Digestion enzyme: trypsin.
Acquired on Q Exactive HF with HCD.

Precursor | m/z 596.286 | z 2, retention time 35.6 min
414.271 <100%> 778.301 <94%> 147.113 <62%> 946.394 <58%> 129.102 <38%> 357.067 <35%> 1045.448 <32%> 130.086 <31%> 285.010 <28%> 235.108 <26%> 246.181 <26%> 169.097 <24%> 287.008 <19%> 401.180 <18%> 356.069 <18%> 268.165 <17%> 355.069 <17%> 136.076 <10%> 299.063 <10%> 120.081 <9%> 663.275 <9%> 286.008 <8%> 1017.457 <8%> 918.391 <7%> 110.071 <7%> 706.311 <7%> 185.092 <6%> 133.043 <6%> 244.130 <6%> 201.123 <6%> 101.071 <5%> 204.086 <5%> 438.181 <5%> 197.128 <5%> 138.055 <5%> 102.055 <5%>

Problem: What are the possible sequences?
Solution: {"DFDERDPAVK": "95%"}

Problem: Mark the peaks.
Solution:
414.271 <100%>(y4) 778.301 <94%>(b6) 147.113 <62%>(y1) 946.394 <58%>(b8) 129.102 <38%>(y1-H2O) 357.067 <35%>(?) 1045.448 <32%>(b9) 130.086 <31%>(y1-NH3) 285.010 <28%>(?) 235.108 <26%>(a2) 246.181 <26%>(y2) 169.097 <24%>(int PA) 287.008 <19%>(?) 401.180 <18%>(int DER) 356.069 <18%>(?) 268.165 <17%>(int PAV) 355.069 <17%>(?) 136.076 <10%>(?) 299.063 <10%>(?) 120.081 <9%>(F immonium) 663.275 <9%>(b5) 286.008 <8%>(?) 1017.457 <8%>(a9) 918.391 <7%>(a8) 110.071 <7%>(?) 706.311 <7%>(?) 185.092 <6%>(?) 133.043 <6%>(?) 244.130 <6%>(?) 201.123 <6%>(?) 101.071 <5%>(?) 204.086 <5%>(?) 438.181 <5%>(b7(2+)) 197.128 <5%>(?) 138.055 <5%>(?) 102.055 <5%>(E immonium)

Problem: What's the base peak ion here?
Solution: m/z 414.271 is y4: the last 4 residues (PAVK), charge 1+.

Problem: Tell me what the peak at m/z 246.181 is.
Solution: The peak at m/z 246.181 comes from y2, that is, the last 2 residues (VK), charge 1+.